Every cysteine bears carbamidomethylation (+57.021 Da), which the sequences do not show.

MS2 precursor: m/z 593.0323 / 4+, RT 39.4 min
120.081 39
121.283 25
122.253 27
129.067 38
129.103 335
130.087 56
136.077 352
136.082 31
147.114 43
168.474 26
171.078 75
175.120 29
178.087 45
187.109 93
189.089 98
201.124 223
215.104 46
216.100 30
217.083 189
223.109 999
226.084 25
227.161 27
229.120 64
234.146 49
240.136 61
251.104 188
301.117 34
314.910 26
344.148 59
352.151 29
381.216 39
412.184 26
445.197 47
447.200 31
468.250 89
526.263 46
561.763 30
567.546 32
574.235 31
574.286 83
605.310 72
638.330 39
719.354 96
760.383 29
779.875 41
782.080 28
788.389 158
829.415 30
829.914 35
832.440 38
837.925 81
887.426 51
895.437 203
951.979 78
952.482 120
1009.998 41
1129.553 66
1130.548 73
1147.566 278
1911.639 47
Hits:
- SYTDIDVGNEKPSMLNHSFSK, 99%
Elemental formula: C102H157N27O36S | Calculated monoisotopic mass: 2368.1005 Da | Error: -0.2 ppm | Explained intensity: 84% | Cleavages seen: 15 of 20 | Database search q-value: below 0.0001 | Source protein: Cytokine-like nuclear factor N-PAC (LOC113502935, A0A7E5WIG1) | Position in protein: 183-203
Peaks accounted for: 147.114 (y1); 234.146 (y2); 381.216 (y3); 468.250 (y4); 605.310 (y5); 719.354 (y6); 832.440 (y7); 1147.566 (y10); 574.286 (y10^2+); 638.330 (y11^2+); 788.389 (y14^2+); 837.925 (y15^2+); 895.437 (y16^2+); 951.979 (y17^2+); 251.104 (b2); 352.151 (b3); 129.103 (y1-18); 130.087 (y1-17); 1129.553 (y10-18); 1130.548 (y10-17); 779.875 (y14-17^2+); 829.415 (y15-17^2+); 223.109 (a2); 187.109 (int(DV-28)); 189.089 (int(TD-28)); 201.124 (int(DI-28)); 215.104 (int(DV)); 217.083 (int(TD)); 229.120 (int(DI)); 301.117 (int(GNE)); 344.148 (int(DID)); 445.197 (int(TDID)); 120.081 (imm(F)); 136.077 (imm(Y)); 829.914 (y15-17^2+ 13C); 952.482 (y17^2+ 13C)

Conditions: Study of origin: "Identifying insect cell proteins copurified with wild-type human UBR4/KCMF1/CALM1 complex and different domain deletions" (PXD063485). The origin of the sample is Trichoplusia ni. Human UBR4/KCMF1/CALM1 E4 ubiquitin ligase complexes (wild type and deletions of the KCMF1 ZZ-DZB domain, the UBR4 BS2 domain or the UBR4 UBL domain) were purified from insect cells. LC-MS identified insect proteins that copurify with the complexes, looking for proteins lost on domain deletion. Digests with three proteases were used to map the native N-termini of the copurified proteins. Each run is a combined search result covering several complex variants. Sample conditions: strain: High Five cells; material: purified recombinant human UBR4/KCMF1/CALM1 complex with copurified insect proteins; extract: HisTrap affinity and size-exclusion purification. Proteins were digested with trypsin. Setup: Orbitrap Exploris 480, HCD.